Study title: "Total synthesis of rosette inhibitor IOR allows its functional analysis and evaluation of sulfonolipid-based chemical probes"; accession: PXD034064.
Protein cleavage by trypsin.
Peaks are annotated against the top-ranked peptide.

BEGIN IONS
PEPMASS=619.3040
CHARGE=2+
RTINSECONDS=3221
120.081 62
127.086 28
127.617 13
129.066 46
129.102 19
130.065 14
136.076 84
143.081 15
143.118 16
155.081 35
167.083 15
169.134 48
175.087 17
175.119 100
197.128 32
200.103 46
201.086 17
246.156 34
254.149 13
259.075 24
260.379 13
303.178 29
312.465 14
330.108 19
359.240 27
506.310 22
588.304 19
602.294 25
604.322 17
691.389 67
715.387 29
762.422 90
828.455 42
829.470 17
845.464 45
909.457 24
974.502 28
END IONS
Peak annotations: 120.081 -> imm. F, 129.066 -> b2, 143.081 -> internal AA, 175.119 -> y1, 200.103 -> b3, 201.086 -> internal AE, 246.156 -> y2, 359.240 -> y3, 506.310 -> y4, 691.389 -> y6, 762.422 -> y7, 845.464 -> y8-CH4SO, 909.457 -> y8, 974.502 -> y9-CH4SO
Best match: GAAEM[+15.9949]AANFLAR
Match probability: 0.99
Lower-ranked matches: none found
Mods: oxidation on M5; Chemical formula: C52H84N16O17S; Calculated monoisotopic mass: 1236.5921 Da; Error: +1.1 ppm; Bond coverage: 9 of 11; From protein: CYRIA/CYRIB Rac1 binding domain-containing protein (PTSG_05464, F2UBA5); Protein's organism: Salpingoeca rosetta; Measured neutral mass: 1236.593 Da; Residues the ladder does not order: G1-A2, A7-N8